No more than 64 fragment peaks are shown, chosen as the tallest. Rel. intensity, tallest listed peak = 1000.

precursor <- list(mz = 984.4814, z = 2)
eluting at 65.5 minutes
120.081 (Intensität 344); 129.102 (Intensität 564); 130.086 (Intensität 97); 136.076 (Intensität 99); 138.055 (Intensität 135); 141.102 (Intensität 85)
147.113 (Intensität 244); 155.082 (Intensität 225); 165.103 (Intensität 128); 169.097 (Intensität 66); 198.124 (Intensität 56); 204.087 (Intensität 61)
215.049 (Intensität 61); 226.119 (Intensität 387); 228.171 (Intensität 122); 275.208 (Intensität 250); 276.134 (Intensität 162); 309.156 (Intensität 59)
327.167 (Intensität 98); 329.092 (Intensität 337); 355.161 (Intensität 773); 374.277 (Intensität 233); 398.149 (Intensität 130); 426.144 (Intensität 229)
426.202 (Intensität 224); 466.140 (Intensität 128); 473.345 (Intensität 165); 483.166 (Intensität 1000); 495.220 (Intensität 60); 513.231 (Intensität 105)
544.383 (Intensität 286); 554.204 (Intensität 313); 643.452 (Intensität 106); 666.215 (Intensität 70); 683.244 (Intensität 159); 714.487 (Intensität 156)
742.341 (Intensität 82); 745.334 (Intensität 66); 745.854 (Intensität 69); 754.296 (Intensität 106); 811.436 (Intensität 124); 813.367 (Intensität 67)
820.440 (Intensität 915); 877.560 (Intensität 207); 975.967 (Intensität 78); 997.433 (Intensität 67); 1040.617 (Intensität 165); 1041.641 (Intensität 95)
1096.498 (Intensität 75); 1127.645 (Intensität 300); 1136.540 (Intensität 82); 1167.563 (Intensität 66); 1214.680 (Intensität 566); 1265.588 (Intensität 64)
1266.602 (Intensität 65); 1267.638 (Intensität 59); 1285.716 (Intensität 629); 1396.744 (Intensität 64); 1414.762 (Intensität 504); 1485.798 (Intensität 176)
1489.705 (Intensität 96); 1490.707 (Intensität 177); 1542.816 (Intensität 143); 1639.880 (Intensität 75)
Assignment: C[+39.9949]ANPGAEASSYYAVAVVKK (favoured, 75%)
Assignments: 483.166 = b5, 820.440 = y16 2+, 355.161 = int PGAE, 1285.716 = y12, 1214.680 = y11, 129.102 = y1-H2O, 1414.762 = y13, 226.119 = int PGA, 329.092 = b3, 554.204 = b6, 1127.645 = y10, 544.383 = y5, 275.208 = y2, 147.113 = y1, 374.277 = y3, 426.144 = b4, 155.082 = int PG, 426.202 = int PGAEA, 877.560 = y8, 1485.798 = y14, 473.345 = y4, 1040.617 = y9, 683.244 = b7, 714.487 = y7, 1542.816 = y15, 398.149 = a4, 466.140 = b5-NH3, 811.436 = y16-H2O 2+, 228.171 = int VK, 643.452 = y6, 513.231 = int PGAEAS, 136.076 = Y immonium, 130.086 = y1-NH3, 975.967 = precursor-NH3 2+, 1639.880 = y16, 666.215 = b7-NH3, 1396.744 = y13-H2O, 215.049 = b2

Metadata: Source species: Dicentrarchus labrax. The study characterises the serum proteome of European sea bass by shotgun proteomics and compares serum from fish vaccinated against red-spotted grouper nervous necrosis nodavirus (RGNNV) with serum from unvaccinated fish. Sample conditions: material: blood serum. Peptides were generated by digestion with trypsin. These spectra were measured on Orbitrap Exploris 480.